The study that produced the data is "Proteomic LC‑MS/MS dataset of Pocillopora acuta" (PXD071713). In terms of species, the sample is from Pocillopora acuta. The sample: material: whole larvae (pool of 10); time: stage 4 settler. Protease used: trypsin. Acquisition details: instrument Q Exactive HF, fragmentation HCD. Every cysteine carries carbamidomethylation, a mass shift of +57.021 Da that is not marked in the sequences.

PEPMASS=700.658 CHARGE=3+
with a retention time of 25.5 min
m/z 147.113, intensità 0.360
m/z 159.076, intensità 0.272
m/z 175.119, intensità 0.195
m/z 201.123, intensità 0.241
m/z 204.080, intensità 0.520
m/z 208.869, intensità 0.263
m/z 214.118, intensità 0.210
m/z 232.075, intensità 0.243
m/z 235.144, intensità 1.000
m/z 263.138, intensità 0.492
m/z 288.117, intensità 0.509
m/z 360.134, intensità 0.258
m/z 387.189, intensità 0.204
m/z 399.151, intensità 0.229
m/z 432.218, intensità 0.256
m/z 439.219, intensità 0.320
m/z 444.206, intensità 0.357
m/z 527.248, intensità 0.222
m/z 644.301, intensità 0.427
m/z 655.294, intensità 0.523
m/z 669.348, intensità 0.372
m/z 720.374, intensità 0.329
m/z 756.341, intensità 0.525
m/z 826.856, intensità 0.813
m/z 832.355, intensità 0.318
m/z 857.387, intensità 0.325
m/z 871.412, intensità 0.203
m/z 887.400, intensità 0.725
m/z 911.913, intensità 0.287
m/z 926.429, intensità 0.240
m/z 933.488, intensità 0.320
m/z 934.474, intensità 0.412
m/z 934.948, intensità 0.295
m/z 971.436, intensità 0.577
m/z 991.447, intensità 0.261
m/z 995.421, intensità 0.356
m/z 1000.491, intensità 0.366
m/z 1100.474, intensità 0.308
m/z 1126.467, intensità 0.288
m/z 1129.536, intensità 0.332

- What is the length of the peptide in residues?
  It contains 17 residues.

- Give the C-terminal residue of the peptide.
  The residue is lysine (K).

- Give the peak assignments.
  y1+: 147.113
y3+: 439.219
y5+: 655.294
y6+: 756.341
y7+: 857.387
y8+: 971.436
y9+: 1100.474
y15++: 934.948
b2+: 232.075
b3+: 360.134
b7+: 887.400
b7++: 444.206
b8+: 1000.491
b9+: 1129.536
y15-NH3++: 926.429
a2+: 204.080

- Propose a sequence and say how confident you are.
  CAQLREELENTTSEYEK, probability 0.99

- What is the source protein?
  Heat shock protein 60 (pdam_00005769, A0A3M6UV95, Pocillopora damicornis), residues 381 to 397 (other genes whose proteins hold it: 1).